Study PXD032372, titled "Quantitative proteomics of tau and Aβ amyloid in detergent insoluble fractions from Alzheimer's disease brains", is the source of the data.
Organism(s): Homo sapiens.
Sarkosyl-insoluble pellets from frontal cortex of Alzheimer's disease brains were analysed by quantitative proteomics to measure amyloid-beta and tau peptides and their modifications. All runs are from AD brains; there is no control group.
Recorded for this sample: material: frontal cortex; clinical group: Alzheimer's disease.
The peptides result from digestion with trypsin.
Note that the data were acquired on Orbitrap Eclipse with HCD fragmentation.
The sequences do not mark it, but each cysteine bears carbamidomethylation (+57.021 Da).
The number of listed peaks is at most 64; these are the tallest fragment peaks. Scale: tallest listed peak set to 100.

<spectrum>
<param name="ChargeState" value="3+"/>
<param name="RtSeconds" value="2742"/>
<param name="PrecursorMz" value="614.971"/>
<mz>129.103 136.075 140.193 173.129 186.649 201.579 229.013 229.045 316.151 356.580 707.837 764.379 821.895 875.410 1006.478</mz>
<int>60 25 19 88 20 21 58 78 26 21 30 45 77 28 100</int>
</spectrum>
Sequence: SLDIAEAHPQFSKEDR (confidence 90%)
Modifications: none
Elemental formula: C79H123N23O28
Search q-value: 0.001
Protein: Isoform 4 of Serine/threonine-protein kinase BRSK2 (BRSK2, Q8IWQ3-4)
Protein positions: 416-431
Measured neutral mass: 1841.891 Da
Identified fragments:
1006.478	y8
707.837	y12++
764.379	y13++
821.895	y14++
316.151	b3
173.129	a2